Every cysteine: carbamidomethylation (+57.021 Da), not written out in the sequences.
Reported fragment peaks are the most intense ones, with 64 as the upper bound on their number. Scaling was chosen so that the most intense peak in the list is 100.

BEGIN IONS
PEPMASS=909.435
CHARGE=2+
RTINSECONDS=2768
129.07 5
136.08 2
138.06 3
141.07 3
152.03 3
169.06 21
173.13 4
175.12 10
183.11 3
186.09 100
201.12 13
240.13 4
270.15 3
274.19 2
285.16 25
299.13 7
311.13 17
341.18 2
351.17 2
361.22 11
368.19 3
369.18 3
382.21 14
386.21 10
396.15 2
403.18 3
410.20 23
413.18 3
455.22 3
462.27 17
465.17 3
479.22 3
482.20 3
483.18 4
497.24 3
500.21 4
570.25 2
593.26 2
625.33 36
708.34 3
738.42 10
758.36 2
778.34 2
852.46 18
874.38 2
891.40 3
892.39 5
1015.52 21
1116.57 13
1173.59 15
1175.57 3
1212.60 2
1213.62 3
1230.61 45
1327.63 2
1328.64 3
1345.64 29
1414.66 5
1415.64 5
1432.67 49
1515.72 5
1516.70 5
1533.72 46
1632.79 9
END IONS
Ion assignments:
  136.08 immonium Y
  169.06 b2-17
  173.13 int VT-28
  175.12 y1
  183.11 int VT-18
  186.09 b2
  201.12 int VT
  274.19 y2
  285.16 b3
  361.22 y3
  368.19 b4-18
  369.18 b4-17
  386.21 b4
  403.18 int VTSD
  455.22 b5-18
  462.27 y4
  570.25 b6-18
  625.33 y5
  738.42 y6
  758.36 y14-18^2+
  852.46 y7
  1015.52 y8
  1116.57 y9
  1173.59 y10
  1212.60 y11-18
  1230.61 y11
  1327.63 y12-18
  1328.64 y12-18 iso1
  1345.64 y12
  1414.66 y13-18
  1415.64 y13-17
  1432.67 y13
  1515.72 y14-18
  1516.70 y14-17
  1533.72 y14
  1632.79 y15
Candidates, best first:
- GQVTSDGGTYNIYTSVR [99%]
Modified residues: none; Share of listed intensity explained: 80%; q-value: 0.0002; Protein match: Endo-1,4-beta-xylanase A (xlnA, Q9HFA4); Residues: 148-164; Organism: Aspergillus oryzae

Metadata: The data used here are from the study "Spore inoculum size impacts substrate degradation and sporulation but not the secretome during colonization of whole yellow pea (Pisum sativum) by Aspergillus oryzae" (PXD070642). Species in the dataset: Lathyrus oleraceus and Aspergillus oryzae RIB40. Sample details: material: aqueous extract of colonized pea; time: 7 days; medium: whole yellow pea (solid-state fermentation). The peptides come from proteins digested with trypsin. Instrument for these spectra: Orbitrap Exploris 480.